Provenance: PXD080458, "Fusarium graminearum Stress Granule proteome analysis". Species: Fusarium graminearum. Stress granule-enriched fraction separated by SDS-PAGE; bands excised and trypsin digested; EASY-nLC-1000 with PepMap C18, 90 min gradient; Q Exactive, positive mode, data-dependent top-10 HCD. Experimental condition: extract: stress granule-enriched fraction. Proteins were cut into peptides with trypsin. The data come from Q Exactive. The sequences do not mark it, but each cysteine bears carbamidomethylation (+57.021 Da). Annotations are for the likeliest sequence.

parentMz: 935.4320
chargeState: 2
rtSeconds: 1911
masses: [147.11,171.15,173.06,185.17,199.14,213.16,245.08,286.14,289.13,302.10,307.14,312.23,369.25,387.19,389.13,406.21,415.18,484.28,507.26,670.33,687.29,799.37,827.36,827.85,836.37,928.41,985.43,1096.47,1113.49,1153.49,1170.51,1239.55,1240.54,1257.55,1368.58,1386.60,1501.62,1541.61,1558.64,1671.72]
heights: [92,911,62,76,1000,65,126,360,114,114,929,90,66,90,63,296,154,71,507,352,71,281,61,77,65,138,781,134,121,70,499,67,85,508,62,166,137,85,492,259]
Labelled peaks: b2 199.14; y2 307.14; a2 171.15; y8 985.43; y11 1257.55; y4 507.26; y10 1170.51; y14 1558.64; internal LGD 286.14; y5 670.33; y3 406.21; y6 799.37; y15 1671.72; y12 1386.60; internal LGDE 415.18; y7 928.41; y13 1501.62; y9-17 1096.47; internal DE 245.08; y9 1113.49; internal GDE 302.10; y2-18 289.13; y1 147.11; b3 312.23; y14-17 1541.61; y15-17^2 827.85; internal VL-28 185.17; b5 484.28; y10-17 1153.49; b4 369.25; internal VL 213.16; y15^2 836.37; internal GDES 389.13; internal GD 173.06; y12-18 1368.58; y15-18^2 827.36
Candidate sequences: {"VVLGDESGQGEEYTVCK": "99%"}
Molecular formula: C78H124N20O31S
Calculated mass: 1868.8462 Da
Share of listed intensity explained: 97%
Bonds covered: 15 of 16
Taxon: Gibberella zeae
Precursor neutral mass: 1868.849 Da
Residues the ladder does not order: none